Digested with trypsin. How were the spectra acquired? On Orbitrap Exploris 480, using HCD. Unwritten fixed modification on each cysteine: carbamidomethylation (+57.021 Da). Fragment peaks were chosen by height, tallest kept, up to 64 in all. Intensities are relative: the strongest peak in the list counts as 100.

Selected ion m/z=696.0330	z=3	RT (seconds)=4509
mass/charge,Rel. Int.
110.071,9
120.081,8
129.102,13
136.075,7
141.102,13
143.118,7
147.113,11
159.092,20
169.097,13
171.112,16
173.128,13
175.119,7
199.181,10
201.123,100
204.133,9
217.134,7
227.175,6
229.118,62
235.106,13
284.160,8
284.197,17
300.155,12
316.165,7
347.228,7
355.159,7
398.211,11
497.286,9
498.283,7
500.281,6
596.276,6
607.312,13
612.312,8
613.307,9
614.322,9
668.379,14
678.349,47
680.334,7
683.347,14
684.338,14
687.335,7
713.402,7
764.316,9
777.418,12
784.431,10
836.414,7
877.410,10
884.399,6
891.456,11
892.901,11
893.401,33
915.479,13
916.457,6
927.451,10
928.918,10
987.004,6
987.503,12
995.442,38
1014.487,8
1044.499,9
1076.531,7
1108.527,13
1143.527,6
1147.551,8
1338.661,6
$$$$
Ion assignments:
147.11: y1
347.23: y3
607.31: y5
678.35: y6
777.42: y7
891.46: y8
1338.66: y13
836.41: y16 2+
987.00: y19 2+
201.12: b2
129.10: y1-H2O
284.16: b3-H2O
173.13: a2
110.07: immonium H
987.50: y19 2+ 13C
Assignment: ISTLPHVASTSTNVAMETVK [0.99]
PTMs: none | Formula: C89H152N24O31S | Calculated monoisotopic mass: 2085.0776 Da | Share of listed intensity explained: 32% | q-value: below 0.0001
Likely co-fragmented peptide: DIAPAGEATDESGWADVGHGK, 3+, precursor 694.98. Ions: y2 204.13, b2 229.12, b3 300.16, y5 497.29, y6 612.31, y7 683.35